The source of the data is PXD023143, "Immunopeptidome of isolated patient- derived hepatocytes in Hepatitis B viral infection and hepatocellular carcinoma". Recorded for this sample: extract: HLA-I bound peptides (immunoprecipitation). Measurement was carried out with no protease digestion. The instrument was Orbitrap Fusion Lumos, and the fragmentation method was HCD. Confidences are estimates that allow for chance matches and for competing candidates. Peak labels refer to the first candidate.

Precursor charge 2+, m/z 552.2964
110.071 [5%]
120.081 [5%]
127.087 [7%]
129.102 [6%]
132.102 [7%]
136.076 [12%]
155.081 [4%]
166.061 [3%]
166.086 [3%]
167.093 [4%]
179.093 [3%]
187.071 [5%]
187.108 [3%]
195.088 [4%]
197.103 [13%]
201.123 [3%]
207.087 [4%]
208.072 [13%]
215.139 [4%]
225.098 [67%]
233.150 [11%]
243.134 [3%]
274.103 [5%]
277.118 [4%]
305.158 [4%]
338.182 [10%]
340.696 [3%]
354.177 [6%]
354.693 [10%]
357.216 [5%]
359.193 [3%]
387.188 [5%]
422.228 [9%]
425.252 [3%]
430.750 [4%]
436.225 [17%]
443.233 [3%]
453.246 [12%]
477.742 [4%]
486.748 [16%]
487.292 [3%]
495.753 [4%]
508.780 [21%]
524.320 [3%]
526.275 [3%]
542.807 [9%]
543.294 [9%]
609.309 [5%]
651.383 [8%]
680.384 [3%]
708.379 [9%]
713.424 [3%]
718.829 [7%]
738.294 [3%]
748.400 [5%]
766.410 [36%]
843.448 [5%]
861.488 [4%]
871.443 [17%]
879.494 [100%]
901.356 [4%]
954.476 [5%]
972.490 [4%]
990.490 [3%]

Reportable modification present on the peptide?
No, nothing to report.

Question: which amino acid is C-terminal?
The residue is leucine or isoleucine (L/I).

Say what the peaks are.
| m/z | ion |
|---|---|
| 132.102 | y1+ |
| 233.150 | y2+ |
| 651.383 | y5+ |
| 766.410 | y6+ |
| 879.494 | y7+ |
| 508.780 | y8++ |
| 225.098 | b2+ |
| 338.182 | b3+ |
| 609.309 | b5+ |
| 305.158 | b5++ |
| 708.379 | b6+ |
| 354.693 | b6++ |
| 871.443 | b7+ |
| 436.225 | b7++ |
| 972.490 | b8+ |
| 486.748 | b8++ |
| 215.139 | y2-H2O+ |
| 748.400 | y6-H2O+ |
| 861.488 | y7-H2O+ |
| 207.087 | b2-H2O+ |
| 954.476 | b8-H2O+ |
| 477.742 | b8-H2O++ |
| 197.103 | a2+ |
| 680.384 | a6+ |
| 843.448 | a7+ |
| 543.294 | precursor-H2O++ |
| 110.071 | immonium H |
| 136.076 | immonium Y |

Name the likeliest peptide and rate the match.
SHIDRVYTL, probability 0.99

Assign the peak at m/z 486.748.
What appears at m/z 486.748 is b8++, namely the first 8 residues (SHIDRVYT), charge 2+.

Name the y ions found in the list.
y1, y2, y5, y6, y7 and y8.

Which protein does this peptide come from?
Intersectin-1 (ITSN1, Q15811), residues 1543 to 1551; number of other genes with the same peptide: 1.